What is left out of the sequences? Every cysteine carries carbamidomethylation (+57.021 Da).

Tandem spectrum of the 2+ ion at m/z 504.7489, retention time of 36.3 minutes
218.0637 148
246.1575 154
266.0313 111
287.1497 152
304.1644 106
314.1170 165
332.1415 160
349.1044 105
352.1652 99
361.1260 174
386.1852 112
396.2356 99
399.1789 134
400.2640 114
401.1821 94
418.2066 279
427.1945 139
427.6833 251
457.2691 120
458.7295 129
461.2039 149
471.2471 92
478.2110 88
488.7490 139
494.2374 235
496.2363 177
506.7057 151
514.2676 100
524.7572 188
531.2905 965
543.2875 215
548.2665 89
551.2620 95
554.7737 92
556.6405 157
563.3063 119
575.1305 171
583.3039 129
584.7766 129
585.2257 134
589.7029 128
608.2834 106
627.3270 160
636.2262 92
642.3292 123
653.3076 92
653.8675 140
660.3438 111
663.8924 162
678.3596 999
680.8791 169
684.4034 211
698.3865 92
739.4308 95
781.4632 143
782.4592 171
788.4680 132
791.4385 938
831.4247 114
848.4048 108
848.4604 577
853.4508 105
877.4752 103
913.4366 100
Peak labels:
| m/z | ion |
|---|---|
| 304.1644 | y2 +ER |
| 418.2066 | y3 +N |
| 531.2905 | y4 +I |
| 678.3596 | y5 +F |
| 791.4385 | y6 +L |
| 848.4604 | y7 +G |
| 218.0637 | b2 +CG |
| 478.2110 | b4 +LF |
| 401.1821 | y3-NH3 |
| 514.2676 | y4-NH3 |
| 660.3438 | y5-H2O |
| 831.4247 | y7-NH3 |
| 496.2363 | p-NH3^2 |
Call: CGLFINER [very strong, 99%]
Mods: only the fixed ones | Monoisotopic mass: 1007.4859 Da | Error: -2.6 ppm | Bond coverage: 6 of 7 | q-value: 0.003 | Measured neutral mass: 1007.483 Da

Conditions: The sample was taken from Adineta vaga. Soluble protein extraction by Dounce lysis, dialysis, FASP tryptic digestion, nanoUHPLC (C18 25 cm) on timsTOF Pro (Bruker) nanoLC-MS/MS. The sample: material: whole animal soluble protein extract. Digestion: trypsin. Run on timsTOF Pro.